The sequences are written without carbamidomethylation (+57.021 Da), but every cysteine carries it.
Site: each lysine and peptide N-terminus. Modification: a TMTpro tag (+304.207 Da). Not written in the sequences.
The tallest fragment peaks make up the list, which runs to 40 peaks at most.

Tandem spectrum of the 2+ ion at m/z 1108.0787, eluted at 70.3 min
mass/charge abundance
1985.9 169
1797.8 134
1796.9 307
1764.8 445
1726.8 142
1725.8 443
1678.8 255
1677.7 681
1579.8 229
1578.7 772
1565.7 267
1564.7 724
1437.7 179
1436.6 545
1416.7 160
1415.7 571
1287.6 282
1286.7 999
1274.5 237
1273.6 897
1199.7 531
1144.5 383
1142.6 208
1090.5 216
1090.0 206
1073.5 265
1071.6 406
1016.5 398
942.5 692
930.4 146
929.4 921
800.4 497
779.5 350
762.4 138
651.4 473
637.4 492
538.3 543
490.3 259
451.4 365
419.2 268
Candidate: NAFYESGAEYQLSK (near certain)
Elemental formula: C88[13C]14H153N19[15N]4O31 | Calculated monoisotopic mass: 2214.1454 Da | Error: -1.1 ppm | Bond coverage: 13 of 13 | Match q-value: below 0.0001
Fragment assignments: y1 at 451.4 | y2 at 538.3 | y3 at 651.4 | y4 at 779.5 | y5 at 942.5 | y6 at 1071.6 | y7 at 1142.6 | y8 at 1199.7 | y9 at 1286.7 | y10 at 1415.7 | y11 at 1578.7 | y12 at 1725.8 | y13 at 1796.9 | b1 at 419.2 | b2 at 490.3 | b3 at 637.4 | b4 at 800.4 | b5 at 929.4 | b6 at 1016.5 | b7 at 1073.5 | b8 at 1144.5 | b9 at 1273.6 | b10 at 1436.6 | b11 at 1564.7 | b12 at 1677.7 | b13 at 1764.8 | y4-NH3 at 762.4 | b5 isotope at 930.4 | b9 isotope at 1274.5 | y9 isotope at 1287.6 | y10 isotope at 1416.7 | b10 isotope at 1437.7 | b11 isotope at 1565.7 | y11 isotope at 1579.8 | b12 isotope at 1678.8 | y12 isotope at 1726.8 | y13 isotope at 1797.8

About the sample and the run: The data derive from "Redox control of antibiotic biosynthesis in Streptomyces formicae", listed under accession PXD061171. Biological source: Streptomyces formicae. Proteins were proteolysed with trypsin. Fragment spectra were generated by CID and measured on Orbitrap Eclipse. The fragment scans are low resolution (about ±0.5 m/z).